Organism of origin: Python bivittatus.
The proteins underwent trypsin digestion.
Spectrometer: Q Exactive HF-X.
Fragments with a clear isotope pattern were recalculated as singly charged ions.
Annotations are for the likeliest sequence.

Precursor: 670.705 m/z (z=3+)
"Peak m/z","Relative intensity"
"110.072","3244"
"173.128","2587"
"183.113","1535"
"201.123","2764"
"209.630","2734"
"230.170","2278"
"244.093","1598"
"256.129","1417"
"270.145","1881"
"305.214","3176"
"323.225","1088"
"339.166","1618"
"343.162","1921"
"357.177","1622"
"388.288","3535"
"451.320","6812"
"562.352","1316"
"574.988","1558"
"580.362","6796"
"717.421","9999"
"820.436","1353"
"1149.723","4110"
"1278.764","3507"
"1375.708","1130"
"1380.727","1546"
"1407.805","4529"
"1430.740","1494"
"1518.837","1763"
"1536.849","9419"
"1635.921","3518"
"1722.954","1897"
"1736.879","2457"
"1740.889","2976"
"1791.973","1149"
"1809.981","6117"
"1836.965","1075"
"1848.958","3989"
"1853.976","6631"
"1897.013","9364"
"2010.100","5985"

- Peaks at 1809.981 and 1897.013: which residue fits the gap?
  The interval measures 87.032 and matches serine (S), residue mass 87.032.

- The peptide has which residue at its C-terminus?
  Lysine (K).

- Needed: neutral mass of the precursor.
  Multiplying (m/z − 1.00728) by 3 gives a neutral mass of 2009.093 Da.

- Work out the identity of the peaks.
  * 451.320 = y1 +K[TMTpro]
* 580.362 = y2 +E
* 717.421 = y3 +H
* 1149.723 = y4 +K[TMTpro]
* 1278.764 = y5 +E
* 1407.805 = y6 +E
* 1536.849 = y7 +E
* 1635.921 = y8 +V
* 1722.954 = y9 +S
* 574.988 = y9³⁺
* 1809.981 = y10 +S
* 1897.013 = y11 +S
* 201.123 = b2 +IS
* 1430.740 = b10
* 562.352 = y2-H2O
* 1518.837 = y7-H2O
* 1791.973 = y10-H2O
* 183.113 = b2-H2O
* 270.145 = b3-H2O
* 357.177 = b4-H2O
* 173.128 = a2
* 2010.100 = p
* 820.436 = int(EEEK[TMTpro])
* 110.072 = immonium H
* 305.214 = whole tag

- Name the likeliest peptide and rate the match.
  ISSSVEEEK[TMTpro]HEK[TMTpro] (99%)